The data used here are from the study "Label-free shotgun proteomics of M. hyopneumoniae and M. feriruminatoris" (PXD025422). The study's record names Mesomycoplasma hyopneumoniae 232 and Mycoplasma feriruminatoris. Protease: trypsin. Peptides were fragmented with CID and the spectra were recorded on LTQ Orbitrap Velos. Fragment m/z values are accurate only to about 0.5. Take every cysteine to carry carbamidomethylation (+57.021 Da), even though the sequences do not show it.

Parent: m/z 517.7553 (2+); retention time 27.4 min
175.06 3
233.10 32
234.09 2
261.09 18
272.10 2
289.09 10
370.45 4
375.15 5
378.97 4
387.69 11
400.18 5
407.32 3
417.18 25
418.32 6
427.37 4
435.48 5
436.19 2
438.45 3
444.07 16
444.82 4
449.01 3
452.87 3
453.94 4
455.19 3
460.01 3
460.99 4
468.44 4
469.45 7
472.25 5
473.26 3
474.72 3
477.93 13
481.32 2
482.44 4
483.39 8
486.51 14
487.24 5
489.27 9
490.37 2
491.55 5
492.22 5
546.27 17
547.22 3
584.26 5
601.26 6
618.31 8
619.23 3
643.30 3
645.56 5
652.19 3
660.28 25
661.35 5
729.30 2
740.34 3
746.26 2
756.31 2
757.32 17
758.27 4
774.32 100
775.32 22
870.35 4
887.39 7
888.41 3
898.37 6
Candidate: FLNNEQNR (almost certain, 99%)
Modified residues: none
Theoretical neutral mass: 1033.4941 Da
Protein match: Protein NrdI (nrdI, Q601P4)
Protein positions: 91-98
Species: Mesomycoplasma hyopneumoniae
Neutral mass: 1033.496 Da
Order taken from the database: none
Assigned peaks: y6 (774.32), a2 (233.10), y5 (660.28), y3 (417.18), y6 M+1 (775.32), b2 (261.09), y4 (546.27), y6-NH3 (757.32), y7++ (444.07), y6++ (387.69), y2 (289.09), b4 (489.27), b5 (618.31), y7 (887.39), y3 M+1 (418.32), b5-NH3 (601.26), b3 (375.15), b4-NH3 (472.25), y5 M+1 (661.35), y3-NH3 (400.18), y6-NH3 M+1 (758.27), y7-NH3 (870.35), y7 M+1 (888.41), y1 (175.06), y5-NH3 (643.30), y4 M+1 (547.22), b5 M+1 (619.23), b4 M+1 (490.37), b6-NH3 (729.30), y2-NH3 (272.10), y6-H2O (756.31), b6 (746.26)